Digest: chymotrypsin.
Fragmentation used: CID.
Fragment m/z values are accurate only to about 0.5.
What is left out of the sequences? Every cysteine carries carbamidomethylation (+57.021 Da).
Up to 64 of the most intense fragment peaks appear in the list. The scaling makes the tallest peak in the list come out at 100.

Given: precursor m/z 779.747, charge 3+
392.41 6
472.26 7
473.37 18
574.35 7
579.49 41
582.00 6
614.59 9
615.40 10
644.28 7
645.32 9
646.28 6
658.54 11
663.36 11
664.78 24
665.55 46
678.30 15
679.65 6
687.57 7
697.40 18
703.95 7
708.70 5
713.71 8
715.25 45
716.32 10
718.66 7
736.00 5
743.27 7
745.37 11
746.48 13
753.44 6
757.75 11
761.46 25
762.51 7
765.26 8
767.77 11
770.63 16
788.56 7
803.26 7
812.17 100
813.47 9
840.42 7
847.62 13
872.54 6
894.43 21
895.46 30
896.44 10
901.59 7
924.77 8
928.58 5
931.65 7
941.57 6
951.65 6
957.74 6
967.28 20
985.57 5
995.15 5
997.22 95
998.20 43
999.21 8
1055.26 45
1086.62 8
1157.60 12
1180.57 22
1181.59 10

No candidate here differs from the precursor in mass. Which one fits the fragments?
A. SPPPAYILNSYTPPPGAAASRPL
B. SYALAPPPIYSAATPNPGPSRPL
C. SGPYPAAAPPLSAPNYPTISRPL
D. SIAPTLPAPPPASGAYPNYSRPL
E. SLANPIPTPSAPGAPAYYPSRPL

C, namely SGPYPAAAPPLSAPNYPTISRPL. Totals of matched b and y ions: 3 for A, 4 for B, 14 for C, 3 for D and 4 for E.

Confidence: secure
Peak assignments:
y4: 472.26
y10(2+): 579.49
y11(2+): 614.59
b7: 644.28
y12(2+): 658.54
b8-H2O: 697.40
b8: 715.25
b8 isotope: 716.32
y15(2+) or b9: 812.17
y16(2+): 847.62
y19(2+): 967.28
b21(2+): 1055.26
y10: 1157.60
b13: 1180.57
b13 isotope: 1181.59